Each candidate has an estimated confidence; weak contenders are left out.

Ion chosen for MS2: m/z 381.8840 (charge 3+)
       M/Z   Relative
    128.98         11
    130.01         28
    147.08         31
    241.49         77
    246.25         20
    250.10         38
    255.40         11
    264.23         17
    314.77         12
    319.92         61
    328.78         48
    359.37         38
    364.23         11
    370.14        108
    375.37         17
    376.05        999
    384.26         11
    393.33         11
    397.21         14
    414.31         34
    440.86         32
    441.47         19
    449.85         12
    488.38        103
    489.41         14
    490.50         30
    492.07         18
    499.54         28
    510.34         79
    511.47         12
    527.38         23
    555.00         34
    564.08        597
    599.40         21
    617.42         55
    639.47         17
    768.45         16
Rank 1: QREIEELVK
Reliability: 99%
Runners-up: none
Modifications: none
Calculated monoisotopic mass: 1142.6295 Da
Precursor error: +0.6 ppm
Bonds covered: 5 of 8
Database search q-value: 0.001
Protein's organism: Rhizobium johnstonii
Assignments: 147.08 (y1), 319.92 (b5-H2O 2+), 328.78 (b5 2+), 359.37 (y3), 376.05 (precursor-H2O 3+), 414.31 (b3), 440.86 (b7-H2O 2+), 488.38 (y4), 489.41 (y4 M+1), 490.50 (b8-H2O 2+), 510.34 (b4-NH3), 511.47 (b4-NH3 M+1), 527.38 (b4), 599.40 (y5-H2O), 617.42 (y5)

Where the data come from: Species: Rhizobium johnstonii 3841. Sample details: strain: 3841; material: bacterial cells (nodule bacteroids mixed with free-living cells); mix: unlabelled pea nodule bacteroids vs 15N-labelled free-living cells (AMS with succinate). Cleaved with trypsin. Instrument used: LTQ Orbitrap. Fragmentation used: CID. Low-resolution MS/MS; allow 0.5 m/z on fragment masses.